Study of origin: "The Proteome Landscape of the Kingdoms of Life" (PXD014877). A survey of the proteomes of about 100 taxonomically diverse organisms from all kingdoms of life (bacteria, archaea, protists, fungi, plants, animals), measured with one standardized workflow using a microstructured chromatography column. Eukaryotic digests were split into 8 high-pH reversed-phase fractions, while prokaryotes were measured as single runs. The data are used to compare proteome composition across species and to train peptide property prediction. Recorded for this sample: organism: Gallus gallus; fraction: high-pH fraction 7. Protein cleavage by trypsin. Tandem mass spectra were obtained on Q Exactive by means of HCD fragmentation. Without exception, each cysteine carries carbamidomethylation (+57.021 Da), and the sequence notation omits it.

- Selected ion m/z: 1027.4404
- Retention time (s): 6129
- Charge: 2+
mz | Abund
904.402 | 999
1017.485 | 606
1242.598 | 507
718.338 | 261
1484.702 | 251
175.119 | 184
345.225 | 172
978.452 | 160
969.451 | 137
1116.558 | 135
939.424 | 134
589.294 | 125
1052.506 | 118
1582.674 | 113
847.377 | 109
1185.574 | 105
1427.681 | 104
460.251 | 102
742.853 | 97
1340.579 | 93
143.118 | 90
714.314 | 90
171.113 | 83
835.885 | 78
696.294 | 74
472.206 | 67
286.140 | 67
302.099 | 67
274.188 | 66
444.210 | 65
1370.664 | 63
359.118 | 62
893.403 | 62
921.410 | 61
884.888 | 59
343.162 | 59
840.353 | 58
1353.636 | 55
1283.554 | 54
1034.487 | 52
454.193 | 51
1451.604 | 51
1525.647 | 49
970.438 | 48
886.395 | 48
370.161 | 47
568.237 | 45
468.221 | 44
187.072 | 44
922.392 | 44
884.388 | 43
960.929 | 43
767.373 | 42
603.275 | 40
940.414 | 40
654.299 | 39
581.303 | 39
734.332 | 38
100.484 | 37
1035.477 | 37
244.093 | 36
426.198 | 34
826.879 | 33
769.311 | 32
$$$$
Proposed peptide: GLDGEGGQGS[Phospho]VLGEEEDAVR [0.99]
Modifications: phosphorylation on S10 | Precursor error: +1.2 ppm | Backbone bonds with an ion: 17 of 19 | Organism: Gallus gallus
Fragment assignments:
- a2, 143.118
- b2, 171.113
- y1, 175.119
- internal-GE, 187.072
- internal-GEG, 244.093
- y2, 274.188
- b3, 286.140
- internal-DGE, 302.099
- b4, 343.162
- y3, 345.225
- internal-DGEG, 359.118
- a5, 444.210
- b5-H2O, 454.193
- y4, 460.251
- b5, 472.206
- b7-H2O, 568.237
- y5, 589.294
- b8-H2O, 696.294
- b8, 714.314
- y6, 718.338
- y15-H3PO4²⁺, 742.853
- y17-H3PO4²⁺, 835.885
- b10-H3PO4, 840.353
- y7, 847.377
- y8-H2O, 886.395
- y18-H3PO4²⁺, 893.403
- y8, 904.402
- b11-H3PO4, 939.424
- precursor-H3PO4²⁺, 978.452
- y9, 1017.485
- b12-H3PO4, 1052.506
- y10, 1116.558
- y11-H3PO4, 1185.574
- y12-H3PO4, 1242.598
- y11, 1283.554
- y12, 1340.579
- y13-H3PO4, 1370.664
- y14-H3PO4, 1427.681
- y13-NH3, 1451.604
- y15-H3PO4, 1484.702
- y14, 1525.647
- y15, 1582.674